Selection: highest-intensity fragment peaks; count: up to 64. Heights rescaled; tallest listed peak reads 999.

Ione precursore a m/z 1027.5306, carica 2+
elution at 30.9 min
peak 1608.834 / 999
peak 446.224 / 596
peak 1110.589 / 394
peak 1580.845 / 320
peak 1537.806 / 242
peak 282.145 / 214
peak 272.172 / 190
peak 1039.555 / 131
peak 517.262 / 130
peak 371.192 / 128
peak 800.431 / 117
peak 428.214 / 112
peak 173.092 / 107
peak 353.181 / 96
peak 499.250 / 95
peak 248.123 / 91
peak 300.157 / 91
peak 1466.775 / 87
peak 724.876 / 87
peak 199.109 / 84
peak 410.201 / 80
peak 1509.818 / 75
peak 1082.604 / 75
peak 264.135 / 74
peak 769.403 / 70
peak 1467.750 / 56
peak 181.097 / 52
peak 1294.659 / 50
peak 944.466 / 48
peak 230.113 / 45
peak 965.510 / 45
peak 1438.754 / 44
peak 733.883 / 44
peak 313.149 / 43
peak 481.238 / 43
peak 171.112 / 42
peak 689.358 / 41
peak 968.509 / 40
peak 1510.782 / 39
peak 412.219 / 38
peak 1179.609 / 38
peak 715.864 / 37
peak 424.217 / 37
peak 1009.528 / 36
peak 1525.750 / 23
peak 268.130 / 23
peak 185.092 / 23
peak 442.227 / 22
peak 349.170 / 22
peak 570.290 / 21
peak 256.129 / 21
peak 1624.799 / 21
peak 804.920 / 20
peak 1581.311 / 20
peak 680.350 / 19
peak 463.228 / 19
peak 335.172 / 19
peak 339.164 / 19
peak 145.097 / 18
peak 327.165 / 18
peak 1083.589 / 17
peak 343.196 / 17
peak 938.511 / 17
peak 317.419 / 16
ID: TAASVVDRPAAAPSTAAAPTTAG
Certainty: 0.99
Alternative assignments: nothing close
PTMs: none; Molecular formula: C86H144N26O32; Precursor error: +1.3 ppm; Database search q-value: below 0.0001; Source protein: Cobalt transporter (FRAAL5024, Q0RFS7); Position in protein: 279-301; Organism: Frankia alni; Residues the ladder does not order: T1-A2, A3-V6, D7-R8, P9-A10, P13-S14, T15-A16, T21-G23
Peaks accounted for:
m/z 248.123: y3
m/z 349.170: y4
m/z 446.224: y5
m/z 517.262: y6
m/z 944.466: y11
m/z 1525.750: y17
m/z 173.092: b2
m/z 800.431: b8
m/z 968.509: b10
m/z 1039.555: b11
m/z 1110.589: b12
m/z 1294.659: b14
m/z 1466.775: b16
m/z 733.883: b16^2
m/z 1537.806: b17
m/z 769.403: b17^2
m/z 1608.834: b18
m/z 804.920: b18^2
m/z 230.113: y3-H2O
m/z 428.214: y5-H2O
m/z 499.250: y6-H2O
m/z 570.290: y7-H2O
m/z 313.149: b4-H2O
m/z 412.219: b5-H2O
m/z 689.358: b15-H2O^2
m/z 724.876: b16-H2O^2
m/z 145.097: a2
m/z 1438.754: a16
m/z 1580.845: a18
m/z 171.112: PT-CO internal
m/z 181.097: PT-H2O internal
m/z 185.092: PS internal
m/z 199.109: PT internal
m/z 256.129: APS internal
m/z 282.145: PTT-H2O internal
m/z 300.157: PTT internal
m/z 327.165: AAPS internal
m/z 371.192: APTT internal

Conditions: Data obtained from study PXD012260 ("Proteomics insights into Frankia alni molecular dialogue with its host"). The sample originates from Frankia alni ACN14a. Conditions of this sample: strain: ACN14a. Peptides were generated by digestion with trypsin. Instrument used: Q Exactive.